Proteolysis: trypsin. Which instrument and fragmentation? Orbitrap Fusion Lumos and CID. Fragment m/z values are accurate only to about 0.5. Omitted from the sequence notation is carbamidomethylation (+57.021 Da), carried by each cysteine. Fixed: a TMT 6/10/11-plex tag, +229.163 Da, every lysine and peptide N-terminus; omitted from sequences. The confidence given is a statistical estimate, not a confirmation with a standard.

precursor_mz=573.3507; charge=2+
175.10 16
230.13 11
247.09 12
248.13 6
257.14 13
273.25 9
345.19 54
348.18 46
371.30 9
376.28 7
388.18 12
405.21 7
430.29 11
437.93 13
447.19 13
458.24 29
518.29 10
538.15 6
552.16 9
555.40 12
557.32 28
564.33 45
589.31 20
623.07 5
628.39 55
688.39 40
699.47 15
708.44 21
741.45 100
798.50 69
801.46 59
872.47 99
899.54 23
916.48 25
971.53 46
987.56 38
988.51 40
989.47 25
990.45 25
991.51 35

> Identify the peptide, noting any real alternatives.
DIVALMVR
ID confidence: confident, 99%

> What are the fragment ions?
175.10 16 y1+
230.13 11 unknown
247.09 12 unknown
248.13 6 unknown
257.14 13 y2-NH3+
273.25 9 unknown
345.19 54 b1+
348.18 46 unknown
371.30 9 unknown
376.28 7 unknown
388.18 12 y3-NH3+
405.21 7 y3+
430.29 11 a2+
437.93 13 unknown
447.19 13 unknown
458.24 29 b2+
518.29 10 y4+
538.15 6 unknown
552.16 9 unknown
555.40 12 unknown
557.32 28 b3+
564.33 45 parent-H2O++
589.31 20 y5+
623.07 5 unknown
628.39 55 b4+
688.39 40 y6+
699.47 15 unknown
708.44 21 unknown
741.45 100 b5+
798.50 69 unknown
801.46 59 y7+
872.47 99 b6+
899.54 23 unknown
916.48 25 unknown
971.53 46 b7+
987.56 38 unknown
988.51 40 unknown
989.47 25 unknown
990.45 25 unknown
991.51 35 unknown

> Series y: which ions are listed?
y1, y3, y4, y5, y6 and y7.

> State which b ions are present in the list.
b1, b2, b3, b4, b5, b6 and b7.

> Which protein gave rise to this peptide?
DNA topoisomerase 2-alpha (TOP2A, P11388), residues 234 to 241.